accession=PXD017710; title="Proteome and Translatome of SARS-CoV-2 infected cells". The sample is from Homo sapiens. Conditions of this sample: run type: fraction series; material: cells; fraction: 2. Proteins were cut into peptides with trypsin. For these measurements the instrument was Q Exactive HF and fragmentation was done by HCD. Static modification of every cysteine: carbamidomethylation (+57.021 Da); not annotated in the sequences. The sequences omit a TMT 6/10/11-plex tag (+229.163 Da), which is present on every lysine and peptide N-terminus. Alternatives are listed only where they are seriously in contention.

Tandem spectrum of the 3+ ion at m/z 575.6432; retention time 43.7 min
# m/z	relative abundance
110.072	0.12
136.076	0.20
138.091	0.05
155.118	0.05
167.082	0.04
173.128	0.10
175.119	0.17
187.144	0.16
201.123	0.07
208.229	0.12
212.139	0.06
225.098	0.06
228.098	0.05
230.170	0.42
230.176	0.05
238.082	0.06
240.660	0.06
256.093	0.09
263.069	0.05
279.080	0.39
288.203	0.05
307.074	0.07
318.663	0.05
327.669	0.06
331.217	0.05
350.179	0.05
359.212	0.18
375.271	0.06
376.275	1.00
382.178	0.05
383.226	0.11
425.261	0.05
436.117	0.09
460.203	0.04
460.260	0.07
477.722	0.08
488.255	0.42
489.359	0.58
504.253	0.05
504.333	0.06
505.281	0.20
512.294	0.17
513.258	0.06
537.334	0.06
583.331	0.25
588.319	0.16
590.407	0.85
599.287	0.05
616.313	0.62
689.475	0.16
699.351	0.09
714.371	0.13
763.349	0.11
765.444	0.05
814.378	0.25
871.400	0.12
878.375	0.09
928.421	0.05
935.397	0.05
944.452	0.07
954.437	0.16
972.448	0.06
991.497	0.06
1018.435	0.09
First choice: EEQM(+15.99)DGTVTLK
P(correct): 0.99
Modifications: oxidation on M4
Precursor mass error: +0.6 ppm
Explained intensity: 59%
Bond coverage: 10 of 10
Source protein: DNA damage-binding protein 1 (DDB1, Q16531)
Protein positions: 288-298
Taxon: Homo sapiens
Assignments: [(173.128, "TV-28 internal"), (201.123, "TV internal"), (230.170, "cleaved tag"), (263.069, "M(+15.99)D internal"), (331.217, "a1"), (359.212, "b1"), (376.275, "y1"), (460.260, "a2"), (488.255, "b2"), (489.359, "y2"), (588.319, "a3"), (590.407, "y3"), (599.287, "b3-17"), (616.313, "b3"), (689.475, "y4"), (699.351, "b4-64"), (763.349, "b4"), (814.378, "b5-64"), (871.400, "b6-64"), (878.375, "b5"), (935.397, "b6"), (972.448, "b7-64"), (1018.435, "b7-18")]